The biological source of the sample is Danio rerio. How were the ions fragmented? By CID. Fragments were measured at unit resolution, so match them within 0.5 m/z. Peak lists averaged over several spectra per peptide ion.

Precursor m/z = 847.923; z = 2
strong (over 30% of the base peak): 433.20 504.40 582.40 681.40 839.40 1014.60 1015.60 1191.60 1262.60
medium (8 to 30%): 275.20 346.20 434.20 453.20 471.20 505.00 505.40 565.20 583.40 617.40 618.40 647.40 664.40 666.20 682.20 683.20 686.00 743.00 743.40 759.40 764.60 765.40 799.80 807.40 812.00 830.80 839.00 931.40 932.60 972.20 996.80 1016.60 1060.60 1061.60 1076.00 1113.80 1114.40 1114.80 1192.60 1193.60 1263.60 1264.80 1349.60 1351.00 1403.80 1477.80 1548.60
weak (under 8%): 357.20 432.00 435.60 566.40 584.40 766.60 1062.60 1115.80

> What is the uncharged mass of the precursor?
1693.831 Da; that is (m/z − 1.00728) times 2.

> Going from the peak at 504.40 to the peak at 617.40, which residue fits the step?
The gap equals 113.00 and corresponds to leucine or isoleucine (L/I), which has a residue mass of 113.08.

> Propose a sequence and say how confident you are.
* E(pyro)VNQEVYSFLASAGAK (confidence 99%)

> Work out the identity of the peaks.
y3 (275.20), y4 (346.20), y5 (433.20), y5 isotope (434.20), b4 (453.20), y6 (504.40), b5-NH3 (565.20), b5 (582.40), y7 (617.40), y7 isotope (618.40), b6-NH3 (664.40), b6 (681.40), y13 2+ (686.00), y14 2+ (743.00), y8 (764.60), y8 isotope (765.40), precursor-H2O 2+ (839.40), b8 (931.40), b8 isotope (932.60), y10 (1014.60), y10 isotope (1015.60), b9-H2O (1060.60), b9-NH3 (1061.60), b9-NH3 isotope (1062.60), y11 (1113.80), b10 (1191.60), b10 isotope (1192.60), b11 (1262.60), b11 isotope (1263.60), b12 (1349.60), b13-NH3 (1403.80), b14 (1477.80), b15 (1548.60)